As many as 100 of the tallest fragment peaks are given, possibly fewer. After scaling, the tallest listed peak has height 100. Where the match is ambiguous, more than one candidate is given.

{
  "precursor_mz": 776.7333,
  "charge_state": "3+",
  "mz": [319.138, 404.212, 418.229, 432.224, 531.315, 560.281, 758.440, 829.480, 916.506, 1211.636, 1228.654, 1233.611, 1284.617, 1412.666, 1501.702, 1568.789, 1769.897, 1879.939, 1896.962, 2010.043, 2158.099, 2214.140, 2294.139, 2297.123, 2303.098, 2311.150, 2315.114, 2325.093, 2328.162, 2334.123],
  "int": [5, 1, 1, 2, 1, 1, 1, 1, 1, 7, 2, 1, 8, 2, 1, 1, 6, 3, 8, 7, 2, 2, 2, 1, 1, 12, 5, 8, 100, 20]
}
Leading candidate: NGFIQSLKDD[-18.0106]PSQSANLLAEAK (confidence 0.30); alternatively NGFIQSLKD[-18.0106]DPSQSANLLAEAK (confidence 0.30); alternatively NGFIQS[-18.0106]LKDDPSQSANLLAEAK (confidence 0.20)
Source protein: Immunoglobulin G-binding protein A (spa, P38507) | Precursor neutral mass: 2327.178 Da
Peak labels (best match):
319.138,b3
418.229,y4
432.224,b4
531.315,y5
560.281,b5
758.440,y7
829.480,y8
916.506,y9
1211.636,y12-NH3
1228.654,y12
1284.617,b12
1412.666,b13
1568.789,y15
1879.939,y18-NH3
1896.962,y18
2010.043,y19
2214.140,y21

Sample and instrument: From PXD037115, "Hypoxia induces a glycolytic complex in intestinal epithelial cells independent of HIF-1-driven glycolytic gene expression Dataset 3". Sample organism: Homo sapiens. Sample conditions: strain: Caco-2; material: cells. Peptides were generated by digestion with trypsin. What were the spectra measured on? Q Exactive. Note that fragments of known charge are reported as if singly charged.